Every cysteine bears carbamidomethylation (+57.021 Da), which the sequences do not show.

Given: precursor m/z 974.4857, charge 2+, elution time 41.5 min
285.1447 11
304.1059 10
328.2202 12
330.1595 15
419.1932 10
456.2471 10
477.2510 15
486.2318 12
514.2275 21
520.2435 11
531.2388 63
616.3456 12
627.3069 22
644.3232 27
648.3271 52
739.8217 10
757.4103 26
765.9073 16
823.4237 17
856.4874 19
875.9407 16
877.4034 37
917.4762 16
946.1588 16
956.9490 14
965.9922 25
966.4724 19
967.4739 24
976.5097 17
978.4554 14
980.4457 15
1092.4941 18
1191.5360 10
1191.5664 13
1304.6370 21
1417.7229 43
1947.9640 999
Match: NSTDIILVNTNDKTEDR
Match confidence: very strong, 99%
Other possibilities: none
Chemical formula: C79H134N24O33
Error: +1.2 ppm
Matched intensity: 83%
Backbone bonds with an ion: 12 of 16
Species: Flavobacterium johnsoniae
Assigned peaks:
- y3, 419.19
- y4, 520.24
- b5, 531.24
- b6-NH3, 627.31
- b6, 644.32
- y5, 648.33
- b7, 757.41
- y13 2+, 765.91
- y14 2+, 823.42
- b8, 856.49
- y7, 877.40
- y16 2+, 917.48
- y8, 978.46
- y9, 1092.49
- y10, 1191.57
- y11, 1304.64
- y12, 1417.72
- prec, 1947.96

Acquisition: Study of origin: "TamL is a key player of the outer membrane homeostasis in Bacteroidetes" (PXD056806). Organism: Flavobacterium johnsoniae. Conditions of this sample: medium: CYE medium. The proteins were cleaved with trypsin. Mass spectrometer: timsTOF Pro.